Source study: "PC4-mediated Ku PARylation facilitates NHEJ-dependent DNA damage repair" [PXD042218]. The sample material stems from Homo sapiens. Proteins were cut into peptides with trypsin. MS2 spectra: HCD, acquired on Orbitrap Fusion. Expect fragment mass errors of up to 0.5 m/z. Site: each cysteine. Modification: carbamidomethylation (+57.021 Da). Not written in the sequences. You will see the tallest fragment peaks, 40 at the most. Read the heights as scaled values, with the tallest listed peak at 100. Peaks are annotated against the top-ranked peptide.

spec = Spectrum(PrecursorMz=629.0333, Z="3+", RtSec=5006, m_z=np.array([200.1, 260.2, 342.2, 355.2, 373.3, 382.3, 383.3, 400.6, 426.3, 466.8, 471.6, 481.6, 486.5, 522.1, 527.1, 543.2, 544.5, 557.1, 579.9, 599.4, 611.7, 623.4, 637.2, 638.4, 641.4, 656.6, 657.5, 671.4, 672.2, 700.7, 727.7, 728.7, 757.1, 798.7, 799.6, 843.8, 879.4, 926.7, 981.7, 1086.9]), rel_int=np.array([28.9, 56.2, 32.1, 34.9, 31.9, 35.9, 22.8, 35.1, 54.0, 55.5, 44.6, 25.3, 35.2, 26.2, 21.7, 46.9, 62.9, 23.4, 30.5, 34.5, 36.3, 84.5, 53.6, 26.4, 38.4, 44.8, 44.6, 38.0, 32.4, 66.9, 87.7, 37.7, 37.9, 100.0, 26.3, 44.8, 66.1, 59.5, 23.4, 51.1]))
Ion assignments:
- 200.1: b2
- 260.2: y2
- 373.3: y3
- 400.6: b8^2
- 486.5: y4
- 544.5: b10^2
- 557.1: y16-18^3 or y16-17^3
- 579.9: b11^2
- 599.4: b6
- 623.4: p-18^3
- 656.6: y6
- 700.7: b14^2
- 727.7: y7
- 728.7: y7 13C
- 757.1: b15^2
- 798.7: y8
- 843.8: y16^2
- 879.4: y17^2
- 926.7: y9
Proposed peptides:
1. KAAAKESLCQAALGLILK (prob. 99%)
Modifications: only the fixed ones | Precursor mass error: -4.5 ppm | From protein: Methylcrotonoyl-CoA carboxylase subunit alpha, mitochondrial (MCCC1, Q96RQ3) | Residues: 501-518 | Species: Homo sapiens | Neutral mass: 1884.078 Da